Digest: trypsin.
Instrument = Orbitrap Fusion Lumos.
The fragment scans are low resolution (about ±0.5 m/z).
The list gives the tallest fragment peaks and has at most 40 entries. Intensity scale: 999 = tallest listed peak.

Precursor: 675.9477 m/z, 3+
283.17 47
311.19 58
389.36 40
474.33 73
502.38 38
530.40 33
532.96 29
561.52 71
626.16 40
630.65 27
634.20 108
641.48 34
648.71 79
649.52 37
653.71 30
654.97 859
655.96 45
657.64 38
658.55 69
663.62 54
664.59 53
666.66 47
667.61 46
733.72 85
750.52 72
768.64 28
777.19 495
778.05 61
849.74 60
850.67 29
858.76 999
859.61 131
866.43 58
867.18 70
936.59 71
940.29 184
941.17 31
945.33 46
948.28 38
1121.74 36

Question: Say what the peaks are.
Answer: y15++ at 858.76; y14++ at 777.19; y16++ at 940.29; y13++ at 733.72; b3+ at 474.33; y6+ at 750.52; y7+ at 936.59; b2+ at 311.19; a2+ at 283.17; y11++ at 626.16; y10+ at 1121.74; y9++ at 532.96

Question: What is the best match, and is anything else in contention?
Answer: M(ox)YYSNTEGGAWSTHYDK (prob. 99%)